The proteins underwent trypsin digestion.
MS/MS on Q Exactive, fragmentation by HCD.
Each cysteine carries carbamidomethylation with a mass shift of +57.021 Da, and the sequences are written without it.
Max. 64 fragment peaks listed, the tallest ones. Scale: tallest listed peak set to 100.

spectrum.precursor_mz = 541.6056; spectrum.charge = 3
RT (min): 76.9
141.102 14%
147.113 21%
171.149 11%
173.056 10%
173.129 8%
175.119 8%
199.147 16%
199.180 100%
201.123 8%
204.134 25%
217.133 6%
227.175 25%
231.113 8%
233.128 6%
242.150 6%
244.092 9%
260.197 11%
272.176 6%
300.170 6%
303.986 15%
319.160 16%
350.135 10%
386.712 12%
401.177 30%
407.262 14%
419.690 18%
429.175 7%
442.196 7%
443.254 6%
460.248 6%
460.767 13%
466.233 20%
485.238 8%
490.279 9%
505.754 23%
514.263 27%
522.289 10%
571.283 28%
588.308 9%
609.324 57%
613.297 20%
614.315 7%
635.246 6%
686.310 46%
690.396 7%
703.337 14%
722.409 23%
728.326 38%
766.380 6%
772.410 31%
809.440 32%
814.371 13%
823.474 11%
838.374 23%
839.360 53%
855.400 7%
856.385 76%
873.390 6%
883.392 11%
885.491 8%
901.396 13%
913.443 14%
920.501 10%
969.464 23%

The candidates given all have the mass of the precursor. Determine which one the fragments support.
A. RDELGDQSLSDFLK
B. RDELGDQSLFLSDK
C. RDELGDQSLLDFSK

The answer is RDELGDQSLSDFLK, option A. Matched b and y fragment ions: 14 for A, 10 for B and 10 for C.

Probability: 99%
Annotation: 609.32 = y5, 686.31 = b6, 809.44 = y7, 401.18 = b3, 571.28 = b5, 514.26 = b4, 204.13 = y3^2+, 722.41 = y6, 147.11 = y1, 407.26 = y3, 901.40 = b8, 814.37 = b7, 883.39 = b8-H2O, 260.20 = y2, 350.14 = int SDF, 522.29 = y4, 442.20 = b8-H2O^2+, 460.25 = y8-H2O^2+